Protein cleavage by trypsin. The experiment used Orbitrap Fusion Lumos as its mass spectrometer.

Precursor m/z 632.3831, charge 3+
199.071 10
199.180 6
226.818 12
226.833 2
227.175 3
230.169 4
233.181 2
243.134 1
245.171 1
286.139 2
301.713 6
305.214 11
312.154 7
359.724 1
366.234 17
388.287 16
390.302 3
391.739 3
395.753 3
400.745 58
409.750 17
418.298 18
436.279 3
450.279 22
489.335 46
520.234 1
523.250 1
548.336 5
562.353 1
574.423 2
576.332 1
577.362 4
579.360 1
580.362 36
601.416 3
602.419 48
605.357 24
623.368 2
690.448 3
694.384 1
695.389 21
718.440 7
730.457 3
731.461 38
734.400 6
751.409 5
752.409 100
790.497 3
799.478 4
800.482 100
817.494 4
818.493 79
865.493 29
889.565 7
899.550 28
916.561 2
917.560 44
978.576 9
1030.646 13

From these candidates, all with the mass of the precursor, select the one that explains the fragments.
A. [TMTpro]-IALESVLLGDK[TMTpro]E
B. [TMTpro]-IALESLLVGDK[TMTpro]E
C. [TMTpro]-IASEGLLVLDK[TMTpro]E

Chosen: A ([TMTpro]-IALESVLLGDK[TMTpro]E).

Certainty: almost certain
Assignments:
800.482,b5-H2O
752.409,y4
818.493,b5
602.419,b3
489.335,b2
917.560,b6
731.461,b4
580.362,y2
865.493,y5
899.550,b6-H2O
605.357,internal GDK[TMTpro]
695.389,y3
418.298,b1
1030.646,b7
305.214,whole tag
978.576,y6
889.565,a6
718.440,internal LGDK[TMTpro]
734.400,y4-H2O
199.180,internal LL-CO
548.336,internal DK[TMTpro]
227.175,internal LL
390.302,a1
790.497,a5
286.139,internal LGD
574.423,a3
243.134,internal LE
562.353,y2-H2O